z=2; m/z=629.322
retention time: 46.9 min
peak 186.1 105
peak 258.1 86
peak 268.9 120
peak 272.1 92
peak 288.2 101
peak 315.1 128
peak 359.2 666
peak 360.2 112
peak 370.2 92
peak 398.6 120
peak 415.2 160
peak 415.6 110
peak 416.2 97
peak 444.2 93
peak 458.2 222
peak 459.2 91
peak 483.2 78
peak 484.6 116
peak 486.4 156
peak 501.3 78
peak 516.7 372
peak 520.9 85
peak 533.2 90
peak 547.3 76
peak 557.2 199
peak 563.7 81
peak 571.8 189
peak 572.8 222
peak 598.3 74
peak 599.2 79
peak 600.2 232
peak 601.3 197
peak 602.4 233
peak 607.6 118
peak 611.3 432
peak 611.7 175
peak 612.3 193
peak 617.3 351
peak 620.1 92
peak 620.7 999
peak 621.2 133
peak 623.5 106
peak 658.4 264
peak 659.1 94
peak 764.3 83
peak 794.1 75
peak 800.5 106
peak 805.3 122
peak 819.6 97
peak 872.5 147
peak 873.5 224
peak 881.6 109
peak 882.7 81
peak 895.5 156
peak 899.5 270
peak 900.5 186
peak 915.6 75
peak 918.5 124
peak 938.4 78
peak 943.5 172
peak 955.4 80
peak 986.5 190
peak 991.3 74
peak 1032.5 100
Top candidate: NAEADVTVVSPR (almost certain)
Modified residues: none
Formula: C52H88N16O20
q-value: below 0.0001
From protein: WW domain-containing protein (AB1Y20_001189, A0AB34KAD1)
Order not fixed by the main ion series: N1-A2, P11-R12
Fragment matches: 186.1 [b2], 272.1 [y2], 315.1 [b3], 359.2 [y3], 360.2 [y3 iso1], 458.2 [y4], 459.2 [y4 iso1], 483.2 [b5-H2O], 501.3 [b5], 557.2 [y5], 600.2 [b6], 620.7 [parent-H2O²⁺], 658.4 [y6], 800.5 [b8], 872.5 [y8], 899.5 [b9], 900.5 [b9 iso1], 943.5 [y9], 986.5 [b10]

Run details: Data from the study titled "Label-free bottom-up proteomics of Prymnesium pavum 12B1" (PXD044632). Sample origin: Prymnesium parvum. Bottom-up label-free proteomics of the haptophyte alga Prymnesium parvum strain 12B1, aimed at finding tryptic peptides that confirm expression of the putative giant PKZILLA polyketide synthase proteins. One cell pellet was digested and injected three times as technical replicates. The sample: strain: 12B1; material: lyophilized cell pellet; extract: tryptic peptides (urea/SDS lysate). Protease: trypsin. Precursors were fragmented using CID; instrument: Orbitrap Fusion. Expect fragment mass errors of up to 0.5 m/z.